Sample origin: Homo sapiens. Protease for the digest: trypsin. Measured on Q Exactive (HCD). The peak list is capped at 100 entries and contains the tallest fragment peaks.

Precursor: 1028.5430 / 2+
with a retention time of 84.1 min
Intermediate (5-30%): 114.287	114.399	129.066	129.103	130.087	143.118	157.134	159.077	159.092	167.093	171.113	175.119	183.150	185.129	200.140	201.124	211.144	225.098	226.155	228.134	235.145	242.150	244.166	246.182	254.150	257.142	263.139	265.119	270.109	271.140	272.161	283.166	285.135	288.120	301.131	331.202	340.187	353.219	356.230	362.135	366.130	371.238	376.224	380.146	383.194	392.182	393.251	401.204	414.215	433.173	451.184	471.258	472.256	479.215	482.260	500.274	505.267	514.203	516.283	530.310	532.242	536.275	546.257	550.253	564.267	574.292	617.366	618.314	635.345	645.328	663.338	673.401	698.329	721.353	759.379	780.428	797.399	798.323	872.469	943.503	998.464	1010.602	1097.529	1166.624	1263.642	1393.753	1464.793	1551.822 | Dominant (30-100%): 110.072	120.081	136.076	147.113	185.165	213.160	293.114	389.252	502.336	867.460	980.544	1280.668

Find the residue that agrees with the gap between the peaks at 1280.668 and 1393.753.
Gap of 113.085 observed, consistent with residue mass 113.084 for leucine or isoleucine (L/I).

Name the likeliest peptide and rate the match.
1) LVYESAINWISYDLK(gg)K [0.99]

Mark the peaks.
129.103: y1-H2O, 130.087: y1-NH3, 136.076: imm. Y, 147.113: y1, 157.134: internal-AI-CO, 159.077: internal-SA, 159.092: imm. W, 185.129: internal-AI, 185.165: a2, 200.140: internal-IN-CO, 201.124: internal-IS, 213.160: b2, 228.134: internal-IN, 235.145: internal-VY-CO, 254.150: internal-SAI-H2O, 263.139: internal-VY, 265.119: internal-YE-CO, 270.109: internal-ESA-H2O, 272.161: internal-SAI, 288.120: internal-ESA, 293.114: internal-YE, 301.131: internal-NW, 356.230: internal-LK(gg), 362.135: internal-YES-H2O, 366.130: internal-SYD, 371.238: y2-H2O, 376.224: b3, 380.146: internal-YES, 389.252: y2, 392.182: internal-VYE, 401.204: internal-ESAI, 414.215: internal-INW, 451.184: internal-YESA, 471.258: internal-DLK(gg), 479.215: internal-VYES, 502.336: y3, 505.267: b4, 574.292: b5-H2O, 617.366: y4, 635.345: a6, 645.328: b6-H2O, 663.338: b6, 780.428: y5, 867.460: y6, 980.544: y7, 1166.624: y8, 1263.642: y9-NH3, 1280.668: y9, 1393.753: y10, 1464.793: y11, 1551.822: y12

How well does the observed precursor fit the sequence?
The expected m/z is 1028.5411, making the error +1.8 ppm.

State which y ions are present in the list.
y1, y2, y3, y4, y5, y6, y7, y8, y9, y10, y11 and y12.

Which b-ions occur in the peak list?
b2, b3, b4 and b6.

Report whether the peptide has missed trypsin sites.
Missed cleavages: none.